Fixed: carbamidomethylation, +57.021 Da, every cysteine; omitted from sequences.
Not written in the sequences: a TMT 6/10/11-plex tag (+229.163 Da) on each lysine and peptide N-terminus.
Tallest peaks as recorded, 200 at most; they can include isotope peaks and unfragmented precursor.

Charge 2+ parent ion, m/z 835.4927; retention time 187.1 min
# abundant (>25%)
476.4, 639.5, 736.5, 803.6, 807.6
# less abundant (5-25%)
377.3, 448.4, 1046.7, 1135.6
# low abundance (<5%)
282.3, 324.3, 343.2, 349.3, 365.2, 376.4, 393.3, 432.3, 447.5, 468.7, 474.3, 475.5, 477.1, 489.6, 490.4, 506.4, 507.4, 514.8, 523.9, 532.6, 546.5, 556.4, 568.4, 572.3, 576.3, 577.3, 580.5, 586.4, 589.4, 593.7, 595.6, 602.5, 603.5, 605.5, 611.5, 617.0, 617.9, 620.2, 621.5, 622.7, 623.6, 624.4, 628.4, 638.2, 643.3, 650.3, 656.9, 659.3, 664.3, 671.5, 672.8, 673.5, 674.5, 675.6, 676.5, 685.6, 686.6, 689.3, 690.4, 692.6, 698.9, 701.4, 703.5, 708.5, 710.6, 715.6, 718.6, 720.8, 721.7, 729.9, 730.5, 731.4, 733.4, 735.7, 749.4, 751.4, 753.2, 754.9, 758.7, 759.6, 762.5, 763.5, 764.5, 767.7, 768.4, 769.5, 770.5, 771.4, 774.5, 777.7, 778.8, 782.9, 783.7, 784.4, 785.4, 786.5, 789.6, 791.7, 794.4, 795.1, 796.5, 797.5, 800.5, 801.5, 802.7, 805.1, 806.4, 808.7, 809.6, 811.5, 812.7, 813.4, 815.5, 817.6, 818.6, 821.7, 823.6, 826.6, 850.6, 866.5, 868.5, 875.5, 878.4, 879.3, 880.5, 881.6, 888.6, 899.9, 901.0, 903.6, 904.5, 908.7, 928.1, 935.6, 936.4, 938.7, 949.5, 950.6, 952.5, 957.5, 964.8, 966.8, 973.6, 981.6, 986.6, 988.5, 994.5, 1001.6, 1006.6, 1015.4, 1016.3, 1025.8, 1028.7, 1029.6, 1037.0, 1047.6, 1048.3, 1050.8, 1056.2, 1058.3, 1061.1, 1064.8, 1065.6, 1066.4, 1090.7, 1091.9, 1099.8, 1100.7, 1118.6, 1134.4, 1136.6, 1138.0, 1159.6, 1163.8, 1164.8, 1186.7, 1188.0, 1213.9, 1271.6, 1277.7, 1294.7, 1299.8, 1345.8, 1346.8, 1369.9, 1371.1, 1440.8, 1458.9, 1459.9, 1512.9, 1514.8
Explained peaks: 376.4 = y1 +K, 639.5 = y9++, 1135.6 = a8
Matches:
1) YLVLANM[Oxidation]LMK (prob. 65%)
2) YLVLANMLM[Oxidation]K (prob. 35%)
Protein: COP9 signalosome complex subunit 2 (COPS2, P61201) | Measured neutral mass: 1668.971 Da

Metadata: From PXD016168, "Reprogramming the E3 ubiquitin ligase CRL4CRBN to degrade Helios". The sample originates from Homo sapiens. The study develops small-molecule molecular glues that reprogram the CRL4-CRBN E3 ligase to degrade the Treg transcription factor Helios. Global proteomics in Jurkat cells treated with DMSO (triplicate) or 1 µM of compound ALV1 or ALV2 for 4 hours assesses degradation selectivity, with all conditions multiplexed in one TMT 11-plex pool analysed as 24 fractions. Sample details: run type: fraction series; strain: Jurkat; material: cells; health: T-cell acute lymphoblastic leukemia cell line; time: 4 hours; tmt channels: vehicle (DMSO) x3, ALV1 1 µM, ALV2 1 µM; fraction: 22. enzyme=trypsin. Fragmentation by CID; spectra measured on Orbitrap Fusion Lumos. MS2 resolution: low (0.5 m/z tolerance).